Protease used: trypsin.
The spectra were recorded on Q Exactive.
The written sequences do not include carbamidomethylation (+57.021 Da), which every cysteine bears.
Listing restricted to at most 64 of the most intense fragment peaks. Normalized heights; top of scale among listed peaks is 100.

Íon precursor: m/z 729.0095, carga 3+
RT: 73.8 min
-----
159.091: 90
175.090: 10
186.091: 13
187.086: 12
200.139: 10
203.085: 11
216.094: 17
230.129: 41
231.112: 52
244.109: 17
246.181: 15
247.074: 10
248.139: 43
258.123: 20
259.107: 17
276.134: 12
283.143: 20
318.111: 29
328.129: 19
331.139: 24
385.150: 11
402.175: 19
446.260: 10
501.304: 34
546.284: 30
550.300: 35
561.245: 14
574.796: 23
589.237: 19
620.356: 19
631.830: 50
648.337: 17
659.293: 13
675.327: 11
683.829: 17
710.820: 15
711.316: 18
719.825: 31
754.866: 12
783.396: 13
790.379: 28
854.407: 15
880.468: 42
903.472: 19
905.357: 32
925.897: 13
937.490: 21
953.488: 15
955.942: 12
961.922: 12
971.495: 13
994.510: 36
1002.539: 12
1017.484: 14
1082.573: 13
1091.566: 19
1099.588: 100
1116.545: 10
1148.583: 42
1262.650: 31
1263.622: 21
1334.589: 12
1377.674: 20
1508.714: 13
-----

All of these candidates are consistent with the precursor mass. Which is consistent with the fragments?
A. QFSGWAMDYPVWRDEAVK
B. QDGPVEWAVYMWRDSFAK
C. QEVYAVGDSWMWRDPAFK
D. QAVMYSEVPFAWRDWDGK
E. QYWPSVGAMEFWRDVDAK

The answer is A.

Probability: 0.99
Peak annotations:
246.181: y2
446.260: y4
903.472: y7
1002.539: y8
1099.588: y9
550.300: y9++
1262.650: y10
631.830: y10++
1377.674: y11
1508.714: y12
754.866: y12++
790.379: y13++
276.134: b2
1082.573: y9-NH3
258.123: b2-H2O
259.107: b2-NH3
402.175: b4-H2O
589.237: b5-NH3
659.293: b6-H2O
905.357: b8-H2O
925.897: b15-H2O++
961.922: b16-NH3++
248.139: a2
175.090: internal-AM-CO
203.085: internal-AM
244.109: internal-GW
247.074: internal-MD
318.111: internal-AMD
331.139: internal-SGW
159.091: immonium W